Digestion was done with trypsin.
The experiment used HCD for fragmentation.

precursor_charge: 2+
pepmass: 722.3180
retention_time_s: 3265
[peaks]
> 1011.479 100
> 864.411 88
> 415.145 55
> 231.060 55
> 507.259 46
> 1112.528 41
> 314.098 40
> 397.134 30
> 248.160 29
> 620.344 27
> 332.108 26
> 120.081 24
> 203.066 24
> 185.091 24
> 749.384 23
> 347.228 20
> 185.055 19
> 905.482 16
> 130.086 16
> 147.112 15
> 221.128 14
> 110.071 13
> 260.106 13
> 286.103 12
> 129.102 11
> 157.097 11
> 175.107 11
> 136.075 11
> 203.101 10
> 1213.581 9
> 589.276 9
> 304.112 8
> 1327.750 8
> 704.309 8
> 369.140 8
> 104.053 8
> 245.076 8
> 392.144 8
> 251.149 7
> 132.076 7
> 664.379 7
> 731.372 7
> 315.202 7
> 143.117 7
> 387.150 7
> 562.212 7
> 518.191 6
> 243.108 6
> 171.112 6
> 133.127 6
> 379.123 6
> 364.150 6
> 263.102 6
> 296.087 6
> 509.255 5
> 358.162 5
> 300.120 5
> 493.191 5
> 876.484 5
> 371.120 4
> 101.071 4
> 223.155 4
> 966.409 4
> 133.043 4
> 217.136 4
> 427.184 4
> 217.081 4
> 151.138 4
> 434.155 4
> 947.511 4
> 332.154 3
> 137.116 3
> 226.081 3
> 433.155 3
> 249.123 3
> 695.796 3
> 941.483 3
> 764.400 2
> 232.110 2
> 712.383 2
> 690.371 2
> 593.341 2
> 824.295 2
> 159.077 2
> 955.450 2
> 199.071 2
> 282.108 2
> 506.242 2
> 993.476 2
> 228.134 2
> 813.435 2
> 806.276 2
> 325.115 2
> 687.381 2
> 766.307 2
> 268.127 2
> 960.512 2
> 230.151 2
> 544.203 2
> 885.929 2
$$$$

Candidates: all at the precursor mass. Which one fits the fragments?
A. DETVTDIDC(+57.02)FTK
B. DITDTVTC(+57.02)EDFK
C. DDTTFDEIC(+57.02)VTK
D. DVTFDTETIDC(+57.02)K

Selected: C, DDTTFDEIC(+57.02)VTK. Looking at matched b and y ions, we get 3 for A, 1 for B, 15 for C and 1 for D.

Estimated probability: 99%
Peak annotations:
120.08 → immonium F
129.10 → y1-18
130.09 → y1-17
133.04 → immonium C(cam)
147.11 → y1
175.11 → internal-TT-28
185.09 → internal-TT-18
199.07 → internal-DT-18
203.07 → a2
203.10 → internal-TT
217.08 → internal-DT
221.13 → internal-TF-28
230.15 → y2-18
231.06 → b2
232.11 → internal-C(+57.02)V-28
245.08 → internal-DE
248.16 → y2
249.12 → internal-TF
260.11 → internal-C(+57.02)V
263.10 → internal-FD
304.11 → a3
314.10 → b3-18
332.11 → b3
347.23 → y3
358.16 → internal-DEI
364.15 → internal-TFD
392.14 → internal-FDE
415.15 → b4-18
433.16 → b4
493.19 → internal-TFDE
506.24 → y8^2
507.26 → y4
518.19 → internal-DEIC(+57.02)
562.21 → b5-18
620.34 → y5
731.37 → y6-18
749.38 → y6
806.28 → b7-18
824.30 → b7
864.41 → y7
993.48 → y8-18
1011.48 → y8
1112.53 → y9
1213.58 → y10